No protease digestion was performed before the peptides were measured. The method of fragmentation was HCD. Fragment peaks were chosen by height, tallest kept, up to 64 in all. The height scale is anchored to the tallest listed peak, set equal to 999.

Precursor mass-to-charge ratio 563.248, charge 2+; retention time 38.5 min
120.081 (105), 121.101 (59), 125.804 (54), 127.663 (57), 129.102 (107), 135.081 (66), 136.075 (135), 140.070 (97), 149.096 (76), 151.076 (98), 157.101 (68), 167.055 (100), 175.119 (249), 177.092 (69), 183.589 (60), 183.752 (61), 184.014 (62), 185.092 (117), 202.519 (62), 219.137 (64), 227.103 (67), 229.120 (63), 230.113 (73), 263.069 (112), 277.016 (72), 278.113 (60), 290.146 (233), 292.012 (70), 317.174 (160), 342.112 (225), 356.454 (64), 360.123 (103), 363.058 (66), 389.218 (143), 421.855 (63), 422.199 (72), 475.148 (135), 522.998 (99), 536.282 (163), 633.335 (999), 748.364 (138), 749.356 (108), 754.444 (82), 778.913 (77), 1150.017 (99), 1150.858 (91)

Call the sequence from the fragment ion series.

The precursor, m/z 563.248 with charge state 2+, has neutral mass 1124.481 Da.

From the C-terminus, the y series, with water plus one proton (19.018) as its origin:
y1 175.119: +156.101 = R
y2 290.146: +115.027 = D
y3 389.218: +99.072 = V
y4 536.282: +147.064 = F
y5 633.335: +97.053 = P
y6 748.364: +115.029 = D
From the last y ion to the whole peptide (MH+): 377.12 = an unassigned stretch

These steps get as far as <377.12>DPFVDR, leaving the gaps open.

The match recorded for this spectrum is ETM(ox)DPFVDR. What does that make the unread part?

ETM(ox) weighs 377.126, for the gap of 377.12.
The whole peptide comes to 1124.481 Da, against 1124.481 measured.

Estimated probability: 0.99
Annotated peaks:
- 175.119: y1
- 290.146: y2
- 389.218: y3
- 536.282: y4
- 633.335: y5
- 317.174: y5(2+)
- 748.364: y6
- 360.123: b3-H2O
- 475.148: b4-H2O
- 263.069: internal M(ox)D
- 120.081: F immonium